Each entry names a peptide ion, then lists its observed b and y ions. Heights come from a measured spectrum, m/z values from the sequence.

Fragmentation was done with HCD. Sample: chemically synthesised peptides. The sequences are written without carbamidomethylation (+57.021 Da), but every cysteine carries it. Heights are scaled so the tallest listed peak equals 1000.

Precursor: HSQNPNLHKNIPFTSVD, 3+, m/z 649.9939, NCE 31
(134.045 114) (y1)
(225.098 439) (b2)
(233.113 771) (y2)
(320.145 64) (y3)
(353.157 63) (b3)
(421.193 150) (y4)
(464.723 135) (b8(2+))
(467.200 356) (b4)
(528.770 156) (b9(2+))
(585.792 387) (b10(2+))
(642.334 944) (b11(2+))
(665.314 309) (y6)
(678.295 205) (b6)
(690.860 106) (b12(2+))
(692.865 155) (y12(2+))
(741.391 147) (y13(2+))
(764.394 539) (b13(2+))
(791.379 342) (b7)
(814.918 360) (b14(2+))
(858.434 1000) (b15(2+))
(928.438 230) (b8)
(1283.660 181) (b11)

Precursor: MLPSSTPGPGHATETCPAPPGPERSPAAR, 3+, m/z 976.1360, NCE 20
(245.132 234) (b2)
(429.217 62) (b4)
(516.249 37) (b5)
(567.804 68) (y11(2+))
(617.296 191) (b6)
(771.371 157) (b8)
(782.388 37) (y15(2+))
(1107.029 69) (y22(2+))
(1155.556 1000) (y23(2+))
(1206.080 117) (y24(2+))
(1249.596 107) (y25(2+))
(1293.112 62) (y26(2+))
(1341.638 479) (y27(2+))

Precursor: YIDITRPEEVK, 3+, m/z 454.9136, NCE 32
(147.113 432) (y1)
(246.181 448) (y2)
(277.155 77) (b2)
(375.224 29) (y3)
(379.214 9) (y6(2+))
(392.182 39) (b3)
(429.738 91) (y7(2+))
(430.237 45) (b7(2+))
(486.280 298) (y8(2+))
(504.266 6) (y4)
(543.793 1000) (y9(2+))
(600.335 305) (y10(2+))
(601.319 110) (y5)
(757.420 29) (y6)
(858.468 133) (y7)
(859.467 67) (b7)
(971.552 24) (y8)
(1086.579 46) (y9)